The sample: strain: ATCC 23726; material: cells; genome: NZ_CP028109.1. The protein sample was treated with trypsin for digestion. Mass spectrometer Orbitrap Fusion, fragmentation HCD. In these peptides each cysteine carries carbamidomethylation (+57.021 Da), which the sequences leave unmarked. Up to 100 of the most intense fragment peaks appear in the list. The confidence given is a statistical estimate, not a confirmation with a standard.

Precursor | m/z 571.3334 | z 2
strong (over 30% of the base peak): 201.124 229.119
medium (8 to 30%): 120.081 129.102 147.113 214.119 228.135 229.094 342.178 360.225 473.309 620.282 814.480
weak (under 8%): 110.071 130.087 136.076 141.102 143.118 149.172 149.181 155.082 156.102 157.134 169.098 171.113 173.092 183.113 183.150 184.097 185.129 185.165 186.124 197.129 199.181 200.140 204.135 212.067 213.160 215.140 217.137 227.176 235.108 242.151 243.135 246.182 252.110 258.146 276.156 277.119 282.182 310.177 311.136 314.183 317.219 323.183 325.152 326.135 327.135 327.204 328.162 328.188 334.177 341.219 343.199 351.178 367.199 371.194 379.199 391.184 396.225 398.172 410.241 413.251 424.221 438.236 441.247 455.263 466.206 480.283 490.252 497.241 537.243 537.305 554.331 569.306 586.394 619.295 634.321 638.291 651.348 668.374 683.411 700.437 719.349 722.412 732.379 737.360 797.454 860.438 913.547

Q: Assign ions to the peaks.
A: 147.113 y1+ +K; 246.182 y2+ +V; 360.225 y3+ +N; 473.309 y4+ +I; 586.394 y5+ +L; 700.437 y6+ +N; 814.480 y7+ +N; 913.547 y8+ +V; 229.119 b2+ +DL; 328.188 b3+ +V; 129.102 y1-H2O+; 130.087 y1-NH3+; 343.199 y3-NH3+; 683.411 y6-NH3+; 797.454 y7-NH3+; 310.177 b3-H2O+; 424.221 b4-H2O+; 651.348 b6-H2O+; 201.124 a2+; 185.165 internal-LV-CO; 186.124 internal-VN-CO; 199.181 internal-LI-CO; 200.140 internal-NL-CO; 213.160 internal-LV; 214.119 internal-VN; 227.176 internal-LI; 228.135 internal-NL; 229.094 internal-NN; 327.204 internal-LVN; 328.162 internal-VNN; 341.219 internal-NLI; 342.178 internal-NNL; 441.247 internal-LVNN; 455.263 internal-NNLI

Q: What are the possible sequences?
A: DLVNNLINVK, 99%
Probable second peptide in the scan: GGHVDATVLGALEVDEK (3+), giving 252.110 b3+; 276.156 y2+; 351.178 b4+; 391.184 y3+; 466.206 b5+; 490.252 y4+; 537.243 b6+; 619.295 y5+; 638.291 b7+; 732.379 y6+; 737.360 b8+; 860.438 y8+